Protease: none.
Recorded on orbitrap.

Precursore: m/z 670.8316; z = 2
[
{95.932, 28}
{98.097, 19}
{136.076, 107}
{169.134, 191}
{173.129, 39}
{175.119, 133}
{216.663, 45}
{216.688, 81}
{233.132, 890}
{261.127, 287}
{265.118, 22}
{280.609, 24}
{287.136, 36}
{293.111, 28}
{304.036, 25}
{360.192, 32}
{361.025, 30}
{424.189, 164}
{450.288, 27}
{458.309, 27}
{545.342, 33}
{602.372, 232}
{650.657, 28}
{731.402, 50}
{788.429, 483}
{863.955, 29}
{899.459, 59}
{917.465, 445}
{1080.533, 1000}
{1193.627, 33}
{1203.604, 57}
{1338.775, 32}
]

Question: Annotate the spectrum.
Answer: Imm-Y at 136.076, y1 at 175.119, a2 at 233.132, b2 at 261.127, int YE-CO at 265.118, int YE at 293.111, b3-CH4SO at 360.192, b3 at 424.189, y4 at 458.309, y5 at 545.342, y6 at 602.372, y7 at 731.402, y8 at 788.429, y9-H2O at 899.459, y9 at 917.465, y10 at 1080.533, y11 at 1193.627

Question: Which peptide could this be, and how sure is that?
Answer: M(ox)IYEGEGSGLIR
P(correct): 99%
Other possibilities: none

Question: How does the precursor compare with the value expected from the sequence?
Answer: The error is +3.3 ppm, given a calculated m/z of 670.8294.

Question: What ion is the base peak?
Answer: The signal at m/z 1080.533 is annotated y10: the last 10 residues (YEGEGSGLIR), charge 1+.

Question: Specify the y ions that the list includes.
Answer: y1, y4, y5, y6, y7, y8, y9, y10 and y11.

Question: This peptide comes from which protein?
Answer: NADH-ubiquinone oxidoreductase chain 6 (MT-ND6, P03923), residues 125 to 136.